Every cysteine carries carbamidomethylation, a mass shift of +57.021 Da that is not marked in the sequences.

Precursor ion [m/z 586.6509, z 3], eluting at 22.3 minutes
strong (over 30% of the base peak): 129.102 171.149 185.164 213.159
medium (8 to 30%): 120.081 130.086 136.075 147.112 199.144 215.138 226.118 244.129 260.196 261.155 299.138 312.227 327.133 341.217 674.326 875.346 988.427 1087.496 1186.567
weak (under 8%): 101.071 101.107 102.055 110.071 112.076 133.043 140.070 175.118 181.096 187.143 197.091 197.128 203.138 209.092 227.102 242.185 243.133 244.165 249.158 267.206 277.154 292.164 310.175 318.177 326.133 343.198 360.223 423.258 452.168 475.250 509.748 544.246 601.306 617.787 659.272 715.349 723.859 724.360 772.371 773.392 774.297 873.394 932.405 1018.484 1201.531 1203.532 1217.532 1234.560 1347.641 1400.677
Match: VIVVITDGRSQDDVNK (prob. 99%)
Calculated mass: 1756.9319 Da
Precursor error: -0.6 ppm
Backbone bonds with an ion: 9 of 15
Peak identities: 101.071 [imm(Q)]; 101.107 [imm(K)]; 129.102 [y1-H2O]; 130.086 [y1-NH3]; 147.112 [y1]; 171.149 [VV-CO internal]; 185.164 [a2]; 187.143 [IT-CO internal]; 197.128 [IT-H2O internal]; 199.144 [VV internal]; 213.159 [b2]; 215.138 [IT internal]; 244.129 [y2-NH3]; 261.155 [y2]; 312.227 [b3]; 343.198 [y3-NH3]; 360.223 [y3]; 475.250 [y4]; 509.748 [y9++]; 617.787 [y11++]; 674.326 [y12++]; 715.349 [y13-NH3++]; 723.859 [y13++]; 724.360 [y13++ M+1]; 773.392 [y14++]; 1018.484 [y9]; 1217.532 [y11-NH3]; 1234.560 [y11]; 1347.641 [y12]

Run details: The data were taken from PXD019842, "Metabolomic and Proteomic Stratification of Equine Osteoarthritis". Sample species: Equus caballus. Experimental condition: material: synovial fluid; extract: ProteoMiner depleted. Digestion of the proteins employed trypsin. Note that the instrument was Q Exactive.